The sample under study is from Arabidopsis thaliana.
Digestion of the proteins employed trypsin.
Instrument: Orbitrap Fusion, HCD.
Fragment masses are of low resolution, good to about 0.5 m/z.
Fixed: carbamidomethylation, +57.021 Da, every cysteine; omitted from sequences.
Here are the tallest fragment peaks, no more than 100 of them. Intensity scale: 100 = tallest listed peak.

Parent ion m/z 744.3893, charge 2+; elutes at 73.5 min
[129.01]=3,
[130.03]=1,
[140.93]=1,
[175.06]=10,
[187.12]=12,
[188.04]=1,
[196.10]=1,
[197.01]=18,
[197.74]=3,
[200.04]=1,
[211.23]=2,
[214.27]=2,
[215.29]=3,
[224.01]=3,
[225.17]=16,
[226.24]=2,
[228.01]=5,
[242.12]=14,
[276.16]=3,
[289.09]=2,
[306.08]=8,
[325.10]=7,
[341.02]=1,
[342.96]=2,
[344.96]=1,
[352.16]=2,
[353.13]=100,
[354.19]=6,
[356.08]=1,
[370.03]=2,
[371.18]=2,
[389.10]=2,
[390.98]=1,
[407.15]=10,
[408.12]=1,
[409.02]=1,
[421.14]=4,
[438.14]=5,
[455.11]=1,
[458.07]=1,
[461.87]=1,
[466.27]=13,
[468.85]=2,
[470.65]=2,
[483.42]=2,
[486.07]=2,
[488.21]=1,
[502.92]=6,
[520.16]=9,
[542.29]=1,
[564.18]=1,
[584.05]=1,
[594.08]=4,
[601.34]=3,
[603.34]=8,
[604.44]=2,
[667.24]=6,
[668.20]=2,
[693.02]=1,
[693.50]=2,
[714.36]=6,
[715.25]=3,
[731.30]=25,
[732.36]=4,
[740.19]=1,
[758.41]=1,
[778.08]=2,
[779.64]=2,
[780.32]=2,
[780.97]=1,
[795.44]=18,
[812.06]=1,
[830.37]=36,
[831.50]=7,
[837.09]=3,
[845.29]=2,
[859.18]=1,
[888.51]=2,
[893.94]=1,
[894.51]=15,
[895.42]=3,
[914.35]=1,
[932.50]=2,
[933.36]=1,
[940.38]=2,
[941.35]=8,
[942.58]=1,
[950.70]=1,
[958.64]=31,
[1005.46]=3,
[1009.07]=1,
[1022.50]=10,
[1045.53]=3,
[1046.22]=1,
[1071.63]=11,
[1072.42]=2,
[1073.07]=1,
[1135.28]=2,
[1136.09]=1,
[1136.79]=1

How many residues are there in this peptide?
Number of residues: 12.

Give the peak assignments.
- 175.06: y1
- 197.01: a2
- 225.17: b2
- 289.09: y2-NH3
- 306.08: y2
- 325.10: a3
- 353.13: b3
- 354.19: b3 M+1
- 407.15: y3
- 408.12: y3 M+1
- 438.14: a4
- 466.27: b4
- 520.16: y4
- 667.24: y5
- 668.20: y5 M+1
- 795.44: y6
- 894.51: y7
- 895.42: y7 M+1
- 1005.46: y8-NH3
- 1022.50: y8

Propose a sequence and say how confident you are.
* [Gln->pyro-Glu]-QLQLQVQM[Oxidation]LTMR: 99%

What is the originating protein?
Transcription factor SPATULA (SPT, Q9FUA4), residues 245 to 256; it is shared, with other genes numbering 3.

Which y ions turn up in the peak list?
y1, y2, y3, y4, y5, y6, y7 and y8.

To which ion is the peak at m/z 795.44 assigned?
The ion y6 gives the peak at m/z 795.44; it corresponds to the last 6 residues (QMLTMR), charge 1+.